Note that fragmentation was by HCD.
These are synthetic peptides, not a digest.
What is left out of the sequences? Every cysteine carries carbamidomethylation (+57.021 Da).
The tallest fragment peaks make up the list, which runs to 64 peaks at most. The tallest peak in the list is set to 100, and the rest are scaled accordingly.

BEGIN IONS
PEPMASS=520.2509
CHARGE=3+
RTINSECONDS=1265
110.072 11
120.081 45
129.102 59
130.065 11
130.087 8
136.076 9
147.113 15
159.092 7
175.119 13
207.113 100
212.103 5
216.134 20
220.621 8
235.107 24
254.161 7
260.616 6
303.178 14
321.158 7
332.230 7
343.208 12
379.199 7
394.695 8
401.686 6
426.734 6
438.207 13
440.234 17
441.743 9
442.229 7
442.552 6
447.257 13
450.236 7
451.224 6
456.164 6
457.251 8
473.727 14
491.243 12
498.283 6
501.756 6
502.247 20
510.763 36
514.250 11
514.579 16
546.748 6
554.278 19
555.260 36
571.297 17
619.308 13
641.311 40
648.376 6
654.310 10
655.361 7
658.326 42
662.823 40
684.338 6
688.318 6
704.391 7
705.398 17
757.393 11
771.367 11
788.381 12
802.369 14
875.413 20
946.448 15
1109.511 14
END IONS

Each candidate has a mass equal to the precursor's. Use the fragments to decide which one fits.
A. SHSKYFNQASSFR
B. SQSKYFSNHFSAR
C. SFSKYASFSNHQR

SFSKYASFSNHQR, option C. Totals of matched b and y ions: 1 for A, 1 for B and 21 for C.

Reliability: confident, 99%
Fragment annotation: 175.12 (y1), 303.18 (y2), 440.23 (y3), 220.62 (y3^2+), 554.28 (y4), 641.31 (y5), 321.16 (y5^2+), 788.38 (y6), 394.70 (y6^2+), 875.41 (y7), 438.21 (y7^2+), 946.45 (y8), 473.73 (y8^2+), 1109.51 (y9), 555.26 (y9^2+), 619.31 (y10^2+), 662.82 (y11^2+), 491.24 (y12^3+), 235.11 (b2), 450.24 (b4), 684.34 (b6), 771.37 (b7), 546.75 (y9-NH3^2+), 654.31 (y11-NH3^2+), 207.11 (a2), 514.25 (precursor-H2O^3+), 514.58 (precursor-NH3^3+), 216.13 (int. SK), 379.20 (int. SKY), 110.07 (H immonium), 120.08 (F immonium), 136.08 (Y immonium)